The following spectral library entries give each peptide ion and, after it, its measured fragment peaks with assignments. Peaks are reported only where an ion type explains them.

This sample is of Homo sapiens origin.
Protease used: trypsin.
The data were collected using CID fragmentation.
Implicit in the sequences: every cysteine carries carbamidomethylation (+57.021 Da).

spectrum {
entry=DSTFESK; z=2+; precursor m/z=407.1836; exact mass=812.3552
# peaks
74.061 [38] immonium T
175.071 [41] a2
216.134 [21] y2-H2O
234.144 [20] y2
286.100 [15] b3-H2O
297.150 [23] y5-H2O^2
306.160 [29] y5^2
345.175 [30] y3-H2O
363.187 [28] y3
398.175 [20] precursor-H2O^2
510.257 [100] y4
611.303 [55] y5
698.340 [22] y6
}
P(correct): 98%

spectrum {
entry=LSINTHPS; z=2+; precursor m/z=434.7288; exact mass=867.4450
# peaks
70.064 [14] immonium P
86.097 [100] immonium L/I
87.056 [8] immonium N
173.129 [39] a2
201.126 [16] b2
203.103 [10] y2
555.250 [24] y5
668.334 [29] y6
755.377 [13] y7
}
P(correct): 95%